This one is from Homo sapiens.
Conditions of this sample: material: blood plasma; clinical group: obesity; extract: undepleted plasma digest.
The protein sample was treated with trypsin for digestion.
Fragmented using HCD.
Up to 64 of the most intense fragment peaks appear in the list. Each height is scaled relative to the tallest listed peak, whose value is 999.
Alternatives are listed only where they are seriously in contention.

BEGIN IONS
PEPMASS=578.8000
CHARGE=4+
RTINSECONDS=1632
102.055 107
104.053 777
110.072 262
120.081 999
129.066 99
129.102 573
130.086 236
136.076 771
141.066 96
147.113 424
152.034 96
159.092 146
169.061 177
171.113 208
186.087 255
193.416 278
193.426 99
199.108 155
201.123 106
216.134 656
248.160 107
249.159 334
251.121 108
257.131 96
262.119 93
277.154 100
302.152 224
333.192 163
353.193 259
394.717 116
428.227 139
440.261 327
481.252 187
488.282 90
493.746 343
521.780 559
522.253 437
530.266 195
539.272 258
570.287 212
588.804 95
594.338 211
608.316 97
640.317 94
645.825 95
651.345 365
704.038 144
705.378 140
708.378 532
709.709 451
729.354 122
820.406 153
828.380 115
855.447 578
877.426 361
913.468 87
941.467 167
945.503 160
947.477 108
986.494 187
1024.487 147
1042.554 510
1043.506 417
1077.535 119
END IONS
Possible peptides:
  GQPREPQ(deam)VYTLPPSRDELTK [likely]
  GQPREPQVYTLPPSRDELTK with an M+1 precursor [long shot]
Observed mass: 2311.171 Da
Fragment matches, assuming the first: 136.076: imm. Y, 129.102: y1-H2O, 521.780: y9++, 1042.554: y9, 709.709: y18+++, 147.113: y1, 186.087: b2, 130.086: y1-NH3, 169.061: b2-NH3, 945.503: y8, 248.160: y2, 102.055: imm. E, 608.316: b16+++